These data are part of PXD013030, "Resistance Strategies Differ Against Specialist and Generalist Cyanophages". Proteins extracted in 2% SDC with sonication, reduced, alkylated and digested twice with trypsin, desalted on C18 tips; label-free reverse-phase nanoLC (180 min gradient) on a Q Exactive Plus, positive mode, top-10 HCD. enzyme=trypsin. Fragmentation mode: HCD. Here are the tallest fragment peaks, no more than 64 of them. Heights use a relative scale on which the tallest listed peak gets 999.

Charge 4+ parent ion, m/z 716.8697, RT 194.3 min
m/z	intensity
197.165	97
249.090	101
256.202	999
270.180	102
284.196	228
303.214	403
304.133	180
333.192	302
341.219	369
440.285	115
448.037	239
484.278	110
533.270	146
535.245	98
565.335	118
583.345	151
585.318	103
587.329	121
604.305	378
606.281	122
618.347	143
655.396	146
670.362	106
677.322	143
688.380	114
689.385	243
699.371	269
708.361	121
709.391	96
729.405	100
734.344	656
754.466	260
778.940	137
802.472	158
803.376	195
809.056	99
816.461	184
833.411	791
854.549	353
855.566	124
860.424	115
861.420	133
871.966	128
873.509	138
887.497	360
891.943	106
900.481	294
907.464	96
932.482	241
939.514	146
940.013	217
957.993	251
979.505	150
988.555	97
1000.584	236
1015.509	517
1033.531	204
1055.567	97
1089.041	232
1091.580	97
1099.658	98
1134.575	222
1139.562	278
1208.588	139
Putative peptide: [+57.0215]-IIGVM[+15.9949]TFDDGGEVDDKVIAVLADDKR
Confidence: low
Peak assignments:
249.090	M[+15.9949]T internal
256.202	a2
270.180	IGV internal
284.196	b2
303.214	y2
304.133	GVM[+15.9949] internal
341.219	b3
440.285	b4
533.270	y4
587.329	b5
604.305	y5
670.362	b6-H2O
688.380	b6
699.371	y6-H2O
729.405	y13++
778.940	y14++
809.056	y22+++
816.461	y7
871.966	y16++
887.497	y8
900.481	y17++
957.993	y18++
1000.584	y9
1015.509	y19++
1089.041	y20++
1099.658	y10
1139.562	y21++